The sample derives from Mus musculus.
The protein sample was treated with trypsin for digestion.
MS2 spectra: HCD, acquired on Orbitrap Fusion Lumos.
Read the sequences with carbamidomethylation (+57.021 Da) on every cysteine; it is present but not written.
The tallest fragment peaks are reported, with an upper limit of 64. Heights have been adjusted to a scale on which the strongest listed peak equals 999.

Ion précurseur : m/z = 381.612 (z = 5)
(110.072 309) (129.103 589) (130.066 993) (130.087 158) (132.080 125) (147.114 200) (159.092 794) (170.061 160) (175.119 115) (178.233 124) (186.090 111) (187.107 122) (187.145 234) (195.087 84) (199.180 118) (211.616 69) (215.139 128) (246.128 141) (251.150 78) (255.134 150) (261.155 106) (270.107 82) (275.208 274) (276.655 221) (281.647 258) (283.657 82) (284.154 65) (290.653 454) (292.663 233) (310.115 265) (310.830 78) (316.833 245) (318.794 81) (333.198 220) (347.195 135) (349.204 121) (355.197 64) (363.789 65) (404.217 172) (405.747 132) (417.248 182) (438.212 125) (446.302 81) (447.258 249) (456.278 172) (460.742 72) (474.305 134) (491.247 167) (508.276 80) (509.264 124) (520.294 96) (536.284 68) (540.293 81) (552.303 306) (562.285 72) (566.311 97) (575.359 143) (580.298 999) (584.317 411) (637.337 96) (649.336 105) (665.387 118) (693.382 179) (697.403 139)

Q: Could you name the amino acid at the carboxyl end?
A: K = lysine.

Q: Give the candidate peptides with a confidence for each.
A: HRGASAINWTLIHGDKK - near certain, 99%

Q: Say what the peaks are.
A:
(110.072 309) [immonium H] (129.103 589) [y1-H2O] (130.066 993) [unassigned] (130.087 158) [y1-NH3] (132.080 125) [unassigned] (147.114 200) [y1] (159.092 794) [immonium W] (170.061 160) [unassigned] (175.119 115) [unassigned] (178.233 124) [unassigned] (186.090 111) [unassigned] (187.107 122) [y3-NH3^2] (187.145 234) [int(TL-CO)] (195.087 84) [int(HG)] (199.180 118) [unassigned] (211.616 69) [b4^2] (215.139 128) [int(TL)] (246.128 141) [b5-H2O^2] (251.150 78) [int(IH)] (255.134 150) [b5^2] (261.155 106) [unassigned] (270.107 82) [unassigned] (275.208 274) [y2] (276.655 221) [unassigned] (281.647 258) [b6-H2O^2] (283.657 82) [y5-H2O^2] (284.154 65) [unassigned] (290.653 454) [b6^2] (292.663 233) [y5^2] (310.115 265) [int(HGD)] (310.830 78) [unassigned] (316.833 245) [unassigned] (318.794 81) [unassigned] (333.198 220) [unassigned] (347.195 135) [b7^2] (349.204 121) [y6^2] (355.197 64) [unassigned] (363.789 65) [unassigned] (404.217 172) [b8^2] (405.747 132) [y7^2] (417.248 182) [unassigned] (438.212 125) [int(HGDK)] (446.302 81) [unassigned] (447.258 249) [y4] (456.278 172) [unassigned] (460.742 72) [unassigned] (474.305 134) [unassigned] (491.247 167) [b5-H2O] (508.276 80) [unassigned] (509.264 124) [b5] (520.294 96) [unassigned] (536.284 68) [unassigned] (540.293 81) [unassigned] (552.303 306) [a6] (562.285 72) [b6-H2O] (566.311 97) [y5-H2O] (575.359 143) [unassigned] (580.298 999) [b6] (584.317 411) [y5] (637.337 96) [unassigned] (649.336 105) [unassigned] (665.387 118) [a7] (693.382 179) [b7] (697.403 139) [y6]

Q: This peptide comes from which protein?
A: Cytosolic 10-formyltetrahydrofolate dehydrogenase (Aldh1l1, Q8R0Y6), residues 113 to 129.

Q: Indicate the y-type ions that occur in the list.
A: y1, y2, y4, y5, y6 and y7.